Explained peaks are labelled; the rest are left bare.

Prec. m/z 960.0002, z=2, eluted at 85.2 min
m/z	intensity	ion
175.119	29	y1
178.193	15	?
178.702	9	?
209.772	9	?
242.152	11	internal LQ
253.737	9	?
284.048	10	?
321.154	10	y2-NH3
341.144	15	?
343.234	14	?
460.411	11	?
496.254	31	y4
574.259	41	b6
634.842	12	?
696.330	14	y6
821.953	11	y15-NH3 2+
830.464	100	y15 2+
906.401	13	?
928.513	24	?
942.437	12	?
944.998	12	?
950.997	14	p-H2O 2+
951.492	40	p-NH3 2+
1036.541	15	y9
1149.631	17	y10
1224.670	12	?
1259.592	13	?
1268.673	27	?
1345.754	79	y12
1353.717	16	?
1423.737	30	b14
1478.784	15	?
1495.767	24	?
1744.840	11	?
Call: SGDSARPVLLQVAESAYR (90%)
Chemical formula: C82H135N25O28
Theoretical neutral mass: 1917.9908 Da
Precursor mass error: -2.6 ppm
Explained intensity: 61%
Backbone bonds with an ion: 7 of 17
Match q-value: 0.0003
Measured neutral mass: 1917.986 Da
Peptide ends: one end was not made by the enzyme
Order not fixed by the main ion series: S1-D3, S4-R6, P7-V8, L10-V12, A13-E14, S15-Y17

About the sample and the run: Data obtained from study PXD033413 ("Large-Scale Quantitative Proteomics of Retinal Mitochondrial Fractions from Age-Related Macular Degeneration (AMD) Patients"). Material from Homo sapiens was analysed. The sample: material: retinal pigment epithelium, organelle-enriched fraction; clinical group: early AMD (Minnesota Grading System stage 2). The sample was digested using trypsin. The instrument in this experiment was Orbitrap Fusion Lumos.